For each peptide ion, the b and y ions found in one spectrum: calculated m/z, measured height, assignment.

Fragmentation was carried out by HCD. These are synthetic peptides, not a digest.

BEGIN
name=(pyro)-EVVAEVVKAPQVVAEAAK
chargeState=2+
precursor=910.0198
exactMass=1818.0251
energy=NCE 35
#mz Int. assignment
147.113 15 y1
211.108 2 b2
218.150 18 y2
289.187 20 y3
310.176 77 b3
381.213 90 b4
418.230 13 y4
456.761 5 y9^2+
489.267 22 y5
510.256 100 b5
556.327 6 y11^2+
566.822 4 b11^2+
588.335 14 y6
605.861 3 y12^2+
609.324 39 b6
616.356 8 b12^2+
655.396 2 y13^2+
665.890 2 b13^2+
687.404 7 y7
708.393 10 b7
719.917 1 y14^2+
755.435 2 y15^2+
815.462 2 y8
907.525 19 b9
912.515 47 y9
983.552 30 y10
1111.647 25 y11
1132.636 8 b11
1210.715 17 y12
1231.704 6 b12
1309.784 7 y13
1438.826 2 y14
1509.864 1 y15
END

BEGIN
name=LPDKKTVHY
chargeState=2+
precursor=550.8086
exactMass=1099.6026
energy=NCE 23
#mz Int. assignment
182.081 1 y1
211.144 8 b2
319.140 11 y2
326.171 9 b3
388.227 3 y6^2+
418.208 2 y3
445.740 22 y7^2+
454.266 6 b4
460.272 100 b8^2+
494.267 80 y8^2+
519.256 4 y4
582.361 5 b5
647.351 5 y5
775.446 10 y6
782.477 9 b7
890.473 13 y7
919.536 2 b8
987.526 5 y8
END

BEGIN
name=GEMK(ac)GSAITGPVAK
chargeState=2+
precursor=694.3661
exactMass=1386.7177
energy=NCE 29
#mz Int. assignment
147.113 4 y1
187.071 10 b2
218.150 8 y2
318.112 7 b3
414.271 8 y4
471.293 17 y5
488.217 9 b4
535.814 15 y11^2+
545.239 2 b5
572.340 29 y6
601.334 22 y12^2+
632.271 2 b6
685.424 14 y7
703.308 3 b7
756.461 15 y8
816.392 2 b8
843.493 20 y9
900.515 100 y10
1070.620 19 y11
1201.661 5 y12
END

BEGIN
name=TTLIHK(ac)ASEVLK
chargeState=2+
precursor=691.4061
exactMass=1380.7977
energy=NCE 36
#mz Int. assignment
147.113 83 y1
203.103 46 b2
260.197 69 y2
316.187 40 b3
429.271 7 b4
477.274 72 y8^2+
533.816 20 y9^2+
566.330 26 b5
575.340 26 y5
590.358 7 y10^2+
646.377 55 y6
736.435 47 b6
807.472 79 b7
816.483 67 y7
894.504 29 b8
953.541 100 y8
1023.547 68 b9
1066.625 27 y9
1122.615 34 b10
END

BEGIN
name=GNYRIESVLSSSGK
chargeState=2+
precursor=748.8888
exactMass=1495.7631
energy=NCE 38
#mz Int. assignment
147.113 57 y1
172.072 9 b2
204.134 100 y2
291.166 75 y3
335.135 6 b3
378.198 43 y4
410.701 6 b7^2+
460.235 6 b8^2+
465.230 47 y5
491.236 21 b4
560.293 5 b10^2+
578.314 17 y6
604.320 5 b5
663.357 3 y12^2+
677.383 4 y7
720.378 2 y13^2+
733.363 31 b6
764.415 6 y8
820.395 46 b7
893.457 5 y9
919.463 81 b8
1006.542 5 y10
1032.547 40 b9
1119.579 18 b10
1206.611 11 b11
1293.643 8 b12
1350.665 8 b13
END

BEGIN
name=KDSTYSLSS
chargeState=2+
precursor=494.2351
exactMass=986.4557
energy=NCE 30
#mz Int. assignment
106.050 45 y1
193.082 100 y2
244.129 12 b2
331.161 8 b3
341.656 4 b6^2+
432.209 3 b4
441.714 13 b8^2+
595.272 16 b5
682.304 59 b6
795.388 76 b7
882.420 17 b8
END

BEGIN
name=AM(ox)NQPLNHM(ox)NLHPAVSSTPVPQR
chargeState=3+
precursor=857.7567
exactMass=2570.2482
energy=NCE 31
#mz Int. assignment
175.119 6 y1
219.080 18 b2
333.123 8 b3
400.230 11 y3
461.181 12 b4
569.814 10 y11^2+
596.352 15 y5
638.344 6 y12^2+
648.795 2 b11^2+
671.318 9 b6
697.399 6 y6
717.324 9 b12^2+
751.907 2 y14^2+
784.431 8 y7
825.425 5 y15^2+
871.463 27 y8
893.954 6 y16^2+
950.976 9 y17^2+
970.532 16 y9
1007.518 3 y18^2+
1041.569 9 y10
1056.044 36 y19^2+
1138.621 100 y11
1177.095 5 y21^2+
1275.680 9 y12
1296.582 6 b11
1433.641 4 b12
1502.807 4 y14
END

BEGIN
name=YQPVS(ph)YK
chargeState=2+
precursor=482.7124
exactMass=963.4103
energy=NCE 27
#mz Int. assignment
147.113 5 y1
292.129 80 b2
310.176 4 y2
337.151 8 y5^2+
477.174 5 y3
673.296 100 y5
END

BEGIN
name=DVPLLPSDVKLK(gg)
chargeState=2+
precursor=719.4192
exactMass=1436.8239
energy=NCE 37
#mz Int. assignment
215.103 9 b2
261.156 12 y1
312.155 36 b3
374.240 17 y2
425.239 14 b4
450.761 13 y7^2+
502.335 36 y3
507.303 3 y8^2+
538.324 4 b5
601.403 24 y4
612.372 5 y10^2+
716.430 6 y5
803.462 11 y6
900.515 100 y7
1013.599 13 y8
1126.683 3 y9
1223.736 3 y10
END

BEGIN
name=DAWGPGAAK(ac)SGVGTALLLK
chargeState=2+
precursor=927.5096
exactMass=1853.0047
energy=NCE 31
#mz Int. assignment
147.113 15 y1
187.071 2 b2
260.197 26 y2
373.151 10 b3
373.281 15 y3
430.172 20 b4
486.365 13 y4
557.402 6 y5
655.283 9 b7
658.450 9 y6
712.927 100 y15^2+
715.471 32 y7
726.321 7 b8
741.438 45 y16^2+
814.540 4 y8
834.478 19 y17^2+
871.561 31 y9
958.593 71 y10
1128.699 49 y11
1139.548 12 b12
1199.736 53 y12
1270.773 14 y13
1327.794 12 y14
1424.847 30 y15
1481.869 16 y16
END

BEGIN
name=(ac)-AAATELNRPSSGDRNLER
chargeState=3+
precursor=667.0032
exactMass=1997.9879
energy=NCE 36
#mz Int. assignment
175.119 70 y1
185.092 100 b2
256.129 34 b3
304.162 3 y2
344.198 45 y5^2+
357.177 9 b4
401.712 2 y6^2+
417.246 6 y3
430.223 3 y7^2+
473.739 3 y8^2+
486.219 3 b5
517.255 3 y9^2+
531.289 15 y4
565.781 30 y10^2+
599.304 2 b6
687.390 9 y5
700.853 2 y12^2+
734.861 7 b14^2+
757.395 3 y13^2+
791.882 10 b15^2+
821.916 5 y14^2+
848.424 3 b16^2+
869.448 8 b8
872.440 7 y15^2+
907.959 4 y16^2+
912.945 18 b17^2+
943.477 2 y17^2+
1130.555 1 y10
1312.613 9 b13
END